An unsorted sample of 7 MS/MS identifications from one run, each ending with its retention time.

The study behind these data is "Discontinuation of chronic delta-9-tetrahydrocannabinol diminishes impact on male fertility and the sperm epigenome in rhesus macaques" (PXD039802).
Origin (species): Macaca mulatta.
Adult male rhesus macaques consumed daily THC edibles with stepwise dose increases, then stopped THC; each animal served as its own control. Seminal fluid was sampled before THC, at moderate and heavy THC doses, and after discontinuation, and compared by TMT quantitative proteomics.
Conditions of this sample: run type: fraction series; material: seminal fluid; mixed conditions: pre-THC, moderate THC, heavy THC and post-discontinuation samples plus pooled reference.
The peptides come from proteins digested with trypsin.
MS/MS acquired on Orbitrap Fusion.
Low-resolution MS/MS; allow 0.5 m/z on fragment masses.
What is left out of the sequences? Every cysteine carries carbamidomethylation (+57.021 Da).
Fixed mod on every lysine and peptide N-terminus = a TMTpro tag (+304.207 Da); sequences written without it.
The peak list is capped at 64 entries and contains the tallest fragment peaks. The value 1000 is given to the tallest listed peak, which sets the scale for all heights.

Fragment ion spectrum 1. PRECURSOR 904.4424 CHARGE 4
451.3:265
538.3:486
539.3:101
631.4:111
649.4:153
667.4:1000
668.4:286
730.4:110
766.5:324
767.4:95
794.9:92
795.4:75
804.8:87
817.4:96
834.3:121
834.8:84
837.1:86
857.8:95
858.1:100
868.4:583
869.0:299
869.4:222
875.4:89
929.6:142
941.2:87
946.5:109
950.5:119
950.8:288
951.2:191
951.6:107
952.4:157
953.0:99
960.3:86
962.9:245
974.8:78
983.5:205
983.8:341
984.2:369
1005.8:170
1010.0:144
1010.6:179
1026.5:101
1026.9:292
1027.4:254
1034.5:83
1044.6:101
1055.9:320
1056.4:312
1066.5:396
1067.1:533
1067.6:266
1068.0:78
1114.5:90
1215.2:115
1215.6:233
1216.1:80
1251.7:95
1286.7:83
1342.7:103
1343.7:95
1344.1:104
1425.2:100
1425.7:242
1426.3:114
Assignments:
ion	m/z
y1	451.3
y2	538.3
y3	667.4
y4	766.5
y5	929.6
y6	1044.6
b10 2+	730.4
b11 2+	794.9
b12 2+	868.4
b15 2+	1010.0
b16 2+	1066.5
b19 2+	1215.2
b23 2+	1425.2
y3-H2O	649.4
y6-H2O	1026.5
y6-NH3	1027.4
y2 13C	539.3
y3 13C	668.4
y4 13C	767.4
Top hit: SHCLAEVENDEM[+15.9949]PADLPSLAADYVESK
P(correct): 99%
RT: 96.5 min

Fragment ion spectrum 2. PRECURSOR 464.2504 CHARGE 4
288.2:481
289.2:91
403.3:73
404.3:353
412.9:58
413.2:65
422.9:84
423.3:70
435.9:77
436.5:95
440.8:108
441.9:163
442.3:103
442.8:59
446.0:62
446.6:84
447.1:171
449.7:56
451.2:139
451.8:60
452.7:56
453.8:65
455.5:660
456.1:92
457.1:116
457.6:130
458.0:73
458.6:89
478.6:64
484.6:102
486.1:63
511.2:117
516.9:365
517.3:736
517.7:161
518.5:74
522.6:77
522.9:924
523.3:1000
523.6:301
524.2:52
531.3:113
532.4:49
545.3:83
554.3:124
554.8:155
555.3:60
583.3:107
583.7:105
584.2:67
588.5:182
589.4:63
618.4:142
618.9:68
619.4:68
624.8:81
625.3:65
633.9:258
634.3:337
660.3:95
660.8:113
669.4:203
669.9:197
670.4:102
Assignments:
ion	m/z
y2	288.2
y3	403.3
y4	531.3
y5	618.4
y10 2+	583.3
y11 2+	633.9
y12 2+	669.4
b1	404.3
b2	517.3
b3	588.5
b8 2+	554.3
b9 2+	618.9
b12 3+	523.3
y4 13C	532.4
b3 13C	589.4
Top hit: VIATGHSHESQDLR
P(correct): 99%
RT: 31.0 min

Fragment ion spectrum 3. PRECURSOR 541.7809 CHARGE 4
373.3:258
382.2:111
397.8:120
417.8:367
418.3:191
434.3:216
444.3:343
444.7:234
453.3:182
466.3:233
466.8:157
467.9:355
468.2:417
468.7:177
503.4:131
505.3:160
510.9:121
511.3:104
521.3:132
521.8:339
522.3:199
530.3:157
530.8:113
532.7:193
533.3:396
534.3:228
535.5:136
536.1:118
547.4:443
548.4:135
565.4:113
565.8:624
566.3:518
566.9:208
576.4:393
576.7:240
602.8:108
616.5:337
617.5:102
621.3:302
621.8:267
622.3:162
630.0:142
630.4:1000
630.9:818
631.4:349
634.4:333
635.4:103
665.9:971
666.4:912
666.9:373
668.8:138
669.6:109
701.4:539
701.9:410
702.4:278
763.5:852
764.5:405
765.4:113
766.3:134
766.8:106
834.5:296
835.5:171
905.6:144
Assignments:
ion	m/z
y5	503.4
y9 2+	466.3
y10 2+	530.3
y11 2+	565.8
y12 2+	630.4
y13 2+	665.9
y14 2+	701.4
y14 3+	468.2
b1	434.3
b2	547.4
b3	634.4
b4	763.5
b5	834.5
b6	905.6
b2 13C	548.4
b3 13C	635.4
b4 13C	764.5
b5 13C	835.5
Top hit: ELSEAAEAQHGPHSAVAR
P(correct): 99%
RT: 36.0 min

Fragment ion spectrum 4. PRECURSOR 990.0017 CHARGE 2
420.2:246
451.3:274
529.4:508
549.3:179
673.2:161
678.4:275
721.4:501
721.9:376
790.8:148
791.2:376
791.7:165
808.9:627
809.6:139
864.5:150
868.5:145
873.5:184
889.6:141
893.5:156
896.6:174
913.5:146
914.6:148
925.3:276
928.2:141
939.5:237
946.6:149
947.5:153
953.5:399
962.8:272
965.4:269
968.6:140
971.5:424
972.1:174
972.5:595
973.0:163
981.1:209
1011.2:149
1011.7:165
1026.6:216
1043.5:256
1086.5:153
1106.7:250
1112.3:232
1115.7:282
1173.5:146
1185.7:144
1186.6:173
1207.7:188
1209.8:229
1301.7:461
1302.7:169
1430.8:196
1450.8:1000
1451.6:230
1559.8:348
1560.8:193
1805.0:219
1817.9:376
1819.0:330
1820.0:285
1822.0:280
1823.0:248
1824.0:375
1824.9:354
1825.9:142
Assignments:
ion	m/z
y4	529.4
y7	873.5
y9	1115.7
y10	1301.7
y11	1430.8
y12	1559.8
b1	420.2
b2	549.3
b3	678.4
b4	864.5
b6	1106.7
b7	1207.7
b9	1450.8
b12	1805.0
y8-H2O	968.6
prec-H2O 2+	981.1
y10 13C	1302.7
b9 13C	1451.6
y12 13C	1560.8
Top hit: DEEWELTQDQLIR
P(correct): 99%
RT: 87.3 min

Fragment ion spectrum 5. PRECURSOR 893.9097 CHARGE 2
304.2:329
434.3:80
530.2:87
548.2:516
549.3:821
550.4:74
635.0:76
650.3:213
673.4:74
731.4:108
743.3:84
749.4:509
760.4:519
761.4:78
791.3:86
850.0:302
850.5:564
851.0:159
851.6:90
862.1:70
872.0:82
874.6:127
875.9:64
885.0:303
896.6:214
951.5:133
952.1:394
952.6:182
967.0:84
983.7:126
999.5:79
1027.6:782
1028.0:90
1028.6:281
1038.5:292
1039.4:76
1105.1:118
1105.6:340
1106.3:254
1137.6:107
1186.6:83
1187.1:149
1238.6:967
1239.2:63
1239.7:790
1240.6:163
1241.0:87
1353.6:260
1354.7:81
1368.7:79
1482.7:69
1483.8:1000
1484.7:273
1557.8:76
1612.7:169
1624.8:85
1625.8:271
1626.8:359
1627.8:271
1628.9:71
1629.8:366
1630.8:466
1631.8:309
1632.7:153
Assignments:
ion	m/z
y2	304.2
y4	548.2
y6	760.4
y8	1038.5
y9	1137.6
y10	1238.6
y11	1353.6
b1	434.3
b2	549.3
b3	650.3
b4	749.4
b5	896.6
b6	1027.6
b9	1368.7
b10	1483.8
b11	1612.7
y4-H2O	530.2
y6-NH3	743.3
b4-H2O	731.4
a6	999.5
prec-H2O 2+	885.0
b2 13C	550.4
y6 13C	761.4
y8 13C	1039.4
y11 13C	1354.7
b10 13C	1484.7
Top hit: EDTVFMPDEDER
P(correct): 99%
RT: 66.3 min

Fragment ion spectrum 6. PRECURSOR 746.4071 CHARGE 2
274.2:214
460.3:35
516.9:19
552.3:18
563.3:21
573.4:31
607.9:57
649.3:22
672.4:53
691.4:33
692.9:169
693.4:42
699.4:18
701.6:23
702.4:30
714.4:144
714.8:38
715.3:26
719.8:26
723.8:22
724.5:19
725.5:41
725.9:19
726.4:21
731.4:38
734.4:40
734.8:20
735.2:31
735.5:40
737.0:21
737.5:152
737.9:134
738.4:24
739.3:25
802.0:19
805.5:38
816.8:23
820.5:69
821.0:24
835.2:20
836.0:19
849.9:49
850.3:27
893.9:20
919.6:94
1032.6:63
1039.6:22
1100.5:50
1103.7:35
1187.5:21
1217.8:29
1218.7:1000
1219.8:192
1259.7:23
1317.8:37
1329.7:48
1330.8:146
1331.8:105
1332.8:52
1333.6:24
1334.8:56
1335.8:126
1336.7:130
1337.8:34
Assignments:
ion	m/z
y2	274.2
y4	460.3
y5	573.4
y6	672.4
y10	1100.5
b3	563.3
b4	691.4
b5	820.5
b6	919.6
b7	1032.6
b8	1103.7
b9	1218.7
b10	1317.8
prec-H2O 2+	737.5
b9 13C	1219.8
Top hit: SGNQEVLADVR
P(correct): 99%
RT: 48.1 min

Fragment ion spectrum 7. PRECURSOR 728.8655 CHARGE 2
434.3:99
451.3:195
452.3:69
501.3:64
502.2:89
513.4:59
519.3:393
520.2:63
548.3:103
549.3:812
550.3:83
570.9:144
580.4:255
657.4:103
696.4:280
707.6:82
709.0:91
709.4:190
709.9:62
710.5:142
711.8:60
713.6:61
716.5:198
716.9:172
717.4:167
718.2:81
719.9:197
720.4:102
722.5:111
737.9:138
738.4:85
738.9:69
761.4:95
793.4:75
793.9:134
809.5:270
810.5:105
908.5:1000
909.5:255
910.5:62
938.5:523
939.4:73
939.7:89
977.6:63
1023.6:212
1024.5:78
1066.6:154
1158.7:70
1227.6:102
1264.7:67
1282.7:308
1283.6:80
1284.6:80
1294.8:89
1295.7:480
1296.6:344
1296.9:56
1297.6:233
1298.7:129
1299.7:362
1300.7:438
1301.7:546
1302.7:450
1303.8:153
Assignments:
ion	m/z
y4	519.3
y6	761.4
y7	908.5
y8	1023.6
b1	434.3
b2	549.3
b3	696.4
b4	809.5
b5	938.5
b6	1066.6
b8	1282.7
y4-H2O	501.3
b8-H2O	1264.7
prec-H2O 2+	719.9
y4 13C	520.2
b2 13C	550.3
b4 13C	810.5
y7 13C	909.5
b5 13C	939.4
y8 13C	1024.5
b8 13C	1283.6
Top hit: EDFLEQSER
P(correct): 99%
RT: 58.0 min